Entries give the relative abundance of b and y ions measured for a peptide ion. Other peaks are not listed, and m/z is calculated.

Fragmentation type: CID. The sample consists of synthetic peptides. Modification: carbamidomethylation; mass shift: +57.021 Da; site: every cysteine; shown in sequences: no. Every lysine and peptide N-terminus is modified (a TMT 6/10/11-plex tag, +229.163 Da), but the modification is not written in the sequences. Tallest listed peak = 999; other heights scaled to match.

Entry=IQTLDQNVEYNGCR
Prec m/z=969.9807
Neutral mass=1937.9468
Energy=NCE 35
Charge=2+
m/e,intensity,label
343.25,130,b1
392.17,20,y3
471.31,150,b2
506.21,40,y4
572.36,120,b3
669.28,310,y5
685.44,120,b4
734.83,10,y12(2+)
798.32,160,y6
800.47,999,b5
897.39,60,y7
928.53,120,b6
1011.43,110,y8
1042.57,110,b7
1139.49,659,y9
1141.64,170,b8
1254.52,200,y10
1270.68,220,b9
1367.60,80,y11
1433.75,80,b10
1468.65,130,y12
1547.79,40,b11
1596.71,100,y13
1604.81,10,b12
1764.84,40,b13
//

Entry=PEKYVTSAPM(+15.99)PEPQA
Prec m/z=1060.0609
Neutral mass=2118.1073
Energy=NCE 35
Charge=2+
m/e,intensity,label
315.17,83,y3
541.26,133,y5
667.89,150,b8(2+)
688.30,50,y6
716.42,166,b9(2+)
785.35,333,y7
789.93,166,b10(2+)
813.52,33,b3
832.43,33,y13(2+)
838.46,50,b11(2+)
856.39,166,y8
902.98,999,b12(2+)
943.42,67,y9
951.51,83,b13(2+)
976.59,67,b4
1015.54,216,b14(2+)
1044.47,33,y10
1075.66,50,b5
1176.70,50,b6
1263.73,133,b7
1306.60,17,y12
1334.77,682,b8
1431.82,33,b9
1578.86,216,b10
1804.96,150,b12
//

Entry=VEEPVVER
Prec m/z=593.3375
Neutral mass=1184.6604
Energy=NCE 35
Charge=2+
m/e,intensity,label
175.12,250,y1
251.65,20,y4(2+)
300.18,30,y5(2+)
304.16,60,y2
329.24,380,b1
364.70,10,y6(2+)
403.23,70,y3
429.22,40,y7(2+)
458.28,689,b2
502.30,40,y4
587.32,929,b3
599.35,999,y5
684.38,130,b4
728.39,410,y6
783.45,919,b5
857.44,629,y7
882.51,579,b6
1011.56,959,b7
//

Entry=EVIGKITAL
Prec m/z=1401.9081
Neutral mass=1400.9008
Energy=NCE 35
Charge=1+
m/e,intensity,label
458.28,40,b2
571.37,80,b3
628.39,40,b4
774.53,40,y5
831.55,210,y6
944.63,140,y7
985.64,999,b5
1043.70,210,y8
1098.73,869,b6
1199.78,490,b7
1270.81,769,b8
//

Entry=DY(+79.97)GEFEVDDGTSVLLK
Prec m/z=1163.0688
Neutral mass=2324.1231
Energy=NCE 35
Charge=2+
m/e,intensity,label
345.20,20,b1
376.28,180,y1
489.36,110,y2
588.23,30,b2
602.44,190,y3
645.25,20,b3
701.51,90,y4
774.29,130,b4
788.54,80,y5
869.46,20,y14(2+)
889.59,30,y6
921.36,100,b5
946.61,999,y7
990.97,40,y15(2+)
1050.40,260,b6
1061.64,430,y8
1149.47,110,b7
1176.67,140,y9
1264.50,569,b8
1275.74,150,y10
1379.52,779,b9
1404.78,60,y11
1436.55,20,b10
1537.59,10,b11
1551.85,110,y12
1723.69,20,b13
1737.91,30,y14
1836.78,60,b14
1949.86,130,b15
1980.94,40,y15
//

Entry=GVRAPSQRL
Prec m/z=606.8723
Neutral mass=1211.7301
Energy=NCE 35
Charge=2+
m/e,intensity,label
386.26,20,b2
399.25,20,b6(2+)
416.26,10,y3
463.78,30,y8(2+)
541.33,999,b8(2+)
542.36,340,b3
600.35,50,y5
613.40,10,b4
671.38,70,y6
797.48,10,b6
925.54,30,b7
926.55,30,y8
//

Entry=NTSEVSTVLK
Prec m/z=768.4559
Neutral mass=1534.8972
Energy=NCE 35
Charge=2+
m/e,intensity,label
344.21,260,b1
376.28,679,y1
445.26,210,b2
489.36,769,y2
532.29,170,b3
588.43,320,y3
661.34,999,b4
689.48,390,y4
776.51,609,y5
847.44,270,b6
875.58,589,y6
948.48,280,b7
1004.62,250,y7
1047.55,440,b8
1091.65,400,y8
1160.64,509,b9
1192.70,320,y9
//

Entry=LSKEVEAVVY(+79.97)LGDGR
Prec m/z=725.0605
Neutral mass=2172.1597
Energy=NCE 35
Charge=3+
m/e,intensity,label
232.14,200,y2
343.25,70,b1
347.17,20,y3
380.65,10,y6(2+)
394.28,30,b3(2+)
404.19,30,y4
430.29,20,b2
458.80,250,b4(2+)
479.72,10,y8(2+)
508.33,130,b5(2+)
515.24,20,y9(2+)
517.27,60,y5
572.85,500,b6(2+)
608.37,330,b7(2+)
629.30,30,y11(2+)
657.91,400,b8(2+)
693.82,100,y12(2+)
707.44,559,b9(2+)
760.30,100,y6
787.54,80,b3
828.95,350,b10(2+)
859.37,170,y7
872.45,50,y13(2+)
885.50,110,b11(2+)
914.01,50,b12(2+)
915.96,80,y14(2+)
916.59,90,b4
958.44,150,y8
971.52,999,b13(2+)
1000.03,120,b14(2+)
1015.66,40,b5
1029.48,120,y9
1144.70,30,b6
1158.52,40,y10
1215.73,30,b7
1257.59,30,y11
1314.80,40,b8
//

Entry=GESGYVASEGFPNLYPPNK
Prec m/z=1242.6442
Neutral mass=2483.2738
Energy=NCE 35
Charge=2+
m/e,intensity,label
376.28,30,y1
490.32,40,y2
560.29,20,b4
587.37,110,y3
684.42,999,y4
723.35,50,b5
822.42,120,b6
847.49,160,y5
893.46,80,b7
960.57,40,y6
963.00,20,y15(2+)
980.49,60,b8
1074.61,10,y7
1109.53,140,b9
1166.55,80,b10
1171.67,250,y8
1313.62,330,b11
1318.74,30,y9
1375.76,90,y10
1410.67,10,b12
1504.80,20,y11
1524.72,50,b13
1591.83,50,y12
1637.80,220,b14
1662.87,60,y13
1761.94,20,y14
1800.86,939,b15
1982.02,10,y16
//